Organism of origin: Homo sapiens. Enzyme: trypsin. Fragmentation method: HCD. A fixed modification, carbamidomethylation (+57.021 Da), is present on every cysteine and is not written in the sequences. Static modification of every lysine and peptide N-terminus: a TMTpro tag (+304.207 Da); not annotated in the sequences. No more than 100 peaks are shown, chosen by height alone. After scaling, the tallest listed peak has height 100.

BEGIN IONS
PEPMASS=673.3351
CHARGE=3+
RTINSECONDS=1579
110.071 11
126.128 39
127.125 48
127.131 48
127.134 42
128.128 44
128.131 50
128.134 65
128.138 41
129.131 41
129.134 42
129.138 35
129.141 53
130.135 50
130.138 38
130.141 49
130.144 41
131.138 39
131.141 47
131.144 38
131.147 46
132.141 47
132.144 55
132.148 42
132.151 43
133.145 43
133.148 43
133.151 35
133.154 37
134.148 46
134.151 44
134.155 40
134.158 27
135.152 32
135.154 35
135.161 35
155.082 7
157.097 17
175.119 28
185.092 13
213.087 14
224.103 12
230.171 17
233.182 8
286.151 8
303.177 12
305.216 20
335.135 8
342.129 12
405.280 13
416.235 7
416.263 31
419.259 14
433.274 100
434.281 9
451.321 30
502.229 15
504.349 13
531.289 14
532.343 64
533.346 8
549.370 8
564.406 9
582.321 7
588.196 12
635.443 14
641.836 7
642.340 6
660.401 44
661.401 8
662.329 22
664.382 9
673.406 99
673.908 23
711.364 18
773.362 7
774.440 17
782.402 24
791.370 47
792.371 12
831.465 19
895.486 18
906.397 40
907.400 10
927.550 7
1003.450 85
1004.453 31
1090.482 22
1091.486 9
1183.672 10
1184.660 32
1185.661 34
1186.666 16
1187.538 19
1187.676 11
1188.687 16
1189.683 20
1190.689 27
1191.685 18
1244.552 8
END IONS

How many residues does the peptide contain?
It contains 15 residues.

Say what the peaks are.
175.119 y1+
303.177 y2+
416.263 y3+
531.289 y4+
662.329 y5+
791.370 y6+
906.397 y7+
1003.450 y8+
502.229 y8++
1090.482 y9+
1187.538 y10+
1244.552 y11+
433.274 b1+
532.343 b2+
660.401 b3+
774.440 b4+
831.465 b5+
286.151 y2-NH3+
773.362 y6-H2O+
405.280 a1+
504.349 a2+
155.082 internal-GP
157.097 internal-PS-CO
185.092 internal-PS
213.087 internal-PD
342.129 internal-PDE
588.196 internal-PDEMD
305.216 whole tag
126.128 tag reporter
127.125 tag reporter
127.131 tag reporter
127.134 tag reporter
128.128 tag reporter
128.131 tag reporter
128.134 tag reporter
128.138 tag reporter
129.131 tag reporter
129.134 tag reporter
129.138 tag reporter
129.141 tag reporter
130.135 tag reporter
130.138 tag reporter
130.141 tag reporter
130.144 tag reporter
131.138 tag reporter
131.141 tag reporter
131.144 tag reporter
131.147 tag reporter
132.141 tag reporter
132.144 tag reporter
132.148 tag reporter
132.151 tag reporter
133.145 tag reporter
133.148 tag reporter
133.151 tag reporter
133.154 tag reporter
134.148 tag reporter
134.151 tag reporter
134.155 tag reporter
134.158 tag reporter
135.152 tag reporter
135.154 tag reporter
135.161 tag reporter
434.281 b1+ 13C
533.346 b2+ 13C
661.401 b3+ 13C
792.371 y6+ 13C
907.400 y7+ 13C
1004.453 y8+ 13C
1091.486 y9+ 13C

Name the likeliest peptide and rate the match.
QVQNGPSPDEMDIQR
Assignment confidence: high, 99%

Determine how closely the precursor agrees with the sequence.
The calculated m/z is 673.3359, so the error is -1.2 ppm.

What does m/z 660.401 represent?
The ion b3+ gives the peak at m/z 660.401; it corresponds to the first 3 residues (QVQ), charge 1+.

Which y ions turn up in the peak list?
y1, y2, y3, y4, y5, y6, y7, y8, y9, y10 and y11.